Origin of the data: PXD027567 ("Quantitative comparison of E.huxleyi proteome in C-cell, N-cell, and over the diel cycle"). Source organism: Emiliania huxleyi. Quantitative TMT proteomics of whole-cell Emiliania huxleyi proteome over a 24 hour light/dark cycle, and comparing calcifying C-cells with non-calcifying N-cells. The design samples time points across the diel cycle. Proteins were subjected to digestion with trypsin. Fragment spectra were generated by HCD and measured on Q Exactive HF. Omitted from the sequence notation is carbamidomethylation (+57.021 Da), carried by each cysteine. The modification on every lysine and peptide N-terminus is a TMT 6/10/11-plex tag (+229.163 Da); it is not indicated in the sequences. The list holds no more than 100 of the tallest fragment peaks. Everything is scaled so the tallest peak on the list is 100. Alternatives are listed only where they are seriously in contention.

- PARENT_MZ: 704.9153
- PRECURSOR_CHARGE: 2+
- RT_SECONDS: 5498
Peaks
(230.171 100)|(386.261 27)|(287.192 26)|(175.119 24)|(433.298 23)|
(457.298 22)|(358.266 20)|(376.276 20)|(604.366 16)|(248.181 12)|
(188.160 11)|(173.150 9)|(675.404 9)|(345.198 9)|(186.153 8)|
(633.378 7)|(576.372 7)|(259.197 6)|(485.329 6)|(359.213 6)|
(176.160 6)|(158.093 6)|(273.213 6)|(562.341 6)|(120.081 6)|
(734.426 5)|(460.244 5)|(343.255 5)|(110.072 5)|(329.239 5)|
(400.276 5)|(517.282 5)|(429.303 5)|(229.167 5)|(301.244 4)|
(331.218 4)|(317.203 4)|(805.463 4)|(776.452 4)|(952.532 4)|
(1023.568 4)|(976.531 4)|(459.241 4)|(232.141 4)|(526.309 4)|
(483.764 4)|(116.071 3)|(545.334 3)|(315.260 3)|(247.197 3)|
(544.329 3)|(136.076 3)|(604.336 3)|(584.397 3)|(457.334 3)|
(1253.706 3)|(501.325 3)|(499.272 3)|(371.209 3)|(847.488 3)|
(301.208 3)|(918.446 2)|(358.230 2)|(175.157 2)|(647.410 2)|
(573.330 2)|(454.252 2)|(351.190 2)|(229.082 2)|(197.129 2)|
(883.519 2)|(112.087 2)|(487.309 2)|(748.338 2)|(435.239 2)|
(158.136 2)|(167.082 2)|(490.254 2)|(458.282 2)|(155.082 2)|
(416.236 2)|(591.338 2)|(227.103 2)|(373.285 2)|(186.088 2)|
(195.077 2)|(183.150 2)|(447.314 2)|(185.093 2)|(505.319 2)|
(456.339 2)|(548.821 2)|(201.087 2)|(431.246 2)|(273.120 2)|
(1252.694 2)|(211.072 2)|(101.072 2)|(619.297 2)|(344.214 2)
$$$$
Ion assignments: 376.276 y1 +K, 433.298 y2 +G, 562.341 y3 +E, 633.378 y4 +A, 734.426 y5 +T, 805.463 y6 +A, 952.532 y7 +F, 1023.568 y8 +A, 287.192 b1 +G, 386.261 b2 +V, 457.298 b3 +A, 604.366 b4 +F, 675.404 b5 +A, 776.452 b6 +T, 847.488 b7 +A, 976.531 b8 +E, 544.329 y3-18, 259.197 a1, 358.266 a2, 429.303 a3, 576.372 a4, 647.410 a5, 120.081 imm(F), 230.171 whole tag
Best hit: GVAFATAEGK - 99%
Elemental formula: C58[13C]8H107N13[15N]2O18
Monoisotopic mass: 1407.8128 Da
Mass error: +2.3 ppm
Explained intensity: 55%
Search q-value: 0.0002
Taxon: Emiliania huxleyi
Measured neutral mass: 1407.816 Da
Stretches of unproven order: none